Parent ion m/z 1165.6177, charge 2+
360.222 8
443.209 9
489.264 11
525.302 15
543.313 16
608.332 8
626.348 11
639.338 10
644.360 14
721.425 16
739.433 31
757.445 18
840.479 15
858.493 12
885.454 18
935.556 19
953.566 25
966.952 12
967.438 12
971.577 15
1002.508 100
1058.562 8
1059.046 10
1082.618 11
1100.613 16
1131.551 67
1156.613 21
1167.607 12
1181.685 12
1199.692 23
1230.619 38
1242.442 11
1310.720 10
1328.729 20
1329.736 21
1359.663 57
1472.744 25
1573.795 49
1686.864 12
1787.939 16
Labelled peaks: y3 (360.222) | y4 (489.264) | y9 (1002.508) | y10 (1131.551) | y11 (1230.619) | y12 (1359.663) | y13 (1472.744) | y14 (1573.795) | y15 (1686.864) | y16 (1787.939) | b5 (543.313) | b6 (644.360) | b7 (757.445) | b8 (858.493) | b9 (971.577) | b10 (1100.613) | b11 (1199.692) | b12 (1328.729) | y16-H2O²⁺ (885.454) | b5-H2O (525.302) | b6-H2O (626.348) | b7-H2O (739.433) | b8-H2O (840.479) | b9-H2O (953.566) | b11-H2O (1181.685) | b12-H2O (1310.720) | precursor-H2O²⁺ (1156.613) | b12 13C (1329.736)
Ranked matches:
- [Acetyl]-TLTGKTITLEVEPSDTIENVK, 98%
PTMs: acetylation on the N-terminus | Elemental formula: C101H172N24O38 | Monoisotopic mass: 2329.2264 Da | Precursor mass error: -2.4 ppm | Order not shown by the fragments: T1-K5, P13-I17, N19-K21

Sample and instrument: Taxon: Homo sapiens. The peptides result from digestion with trypsin. Method used for fragmentation: HCD.